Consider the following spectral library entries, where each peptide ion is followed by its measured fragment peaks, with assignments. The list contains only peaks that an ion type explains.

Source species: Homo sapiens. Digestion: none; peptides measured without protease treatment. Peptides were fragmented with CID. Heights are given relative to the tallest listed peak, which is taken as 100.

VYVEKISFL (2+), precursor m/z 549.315
207.112   2 <int(SF-28)>
235.108   2 <int(SF)>
235.144   32 <a2>
263.138   32 <b2>
279.170   6 <y2>
362.207   8 <b3>
366.201   2 <y3>
418.249   4 <y7^2+>
476.286   1 <int(KISF)>
479.286   4 <y4>
483.768   2 <b8^2+>
491.249   5 <b4>
499.781   3 <y8^2+>
607.381   8 <y5>
619.345   3 <b5>
718.412   1 <y6-18>
732.428   7 <b6>
736.423   30 <y6>
817.482   1 <y7-18>
819.461   11 <b7>
835.491   100 <y7>
948.517   2 <b8-18>
966.529   9 <b8>
998.554   4 <y8>
Match probability: 99%

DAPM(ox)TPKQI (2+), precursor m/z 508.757
242.149   2 <y2-18>
406.719   15 <y7-18^2+>
407.215   10 <y7-17^2+>
415.725   100 <y7^2+>
431.158   2 <b4>
434.204   3 <b8-18^2+>
443.208   7 <b8^2+>
451.243   2 <y8^2+>
485.306   6 <y4>
532.207   3 <b5>
586.355   4 <y5>
757.352   5 <b7>
813.420   2 <y7-17>
830.440   5 <y7>
867.401   3 <b8-18>
885.411   16 <b8>
Match probability: 99%

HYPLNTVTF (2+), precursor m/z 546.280
166.086   8 <y1>
249.123   3 <y2-18>
267.133   57 <y2>
273.134   1 <a2>
301.129   4 <b2>
366.202   2 <y3>
404.210   5 <b7-18^2+>
413.216   8 <b7^2+>
449.242   1 <y4-18>
454.734   6 <b8-18^2+>
463.740   69 <b8^2+>
467.250   1 <y4>
511.266   1 <b4>
581.291   1 <y5>
625.309   3 <b5>
726.355   4 <b6>
773.419   5 <y7-18>
807.414   2 <b7-18>
825.425   100 <b7>
908.459   2 <b8-18>
926.474   24 <b8>
Match probability: 99%

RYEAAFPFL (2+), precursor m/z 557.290
217.133   4 <int(FP-28)>
245.128   8 <int(FP)>
279.170   1 <y2>
369.683   1 <b6^2+>
376.222   71 <y3>
418.207   14 <b7^2+>
482.736   1 <b8-18^2+>
491.742   15 <b8^2+>
523.291   14 <y4>
591.287   17 <b5>
738.356   100 <b6>
982.476   8 <b8>
Match probability: 99%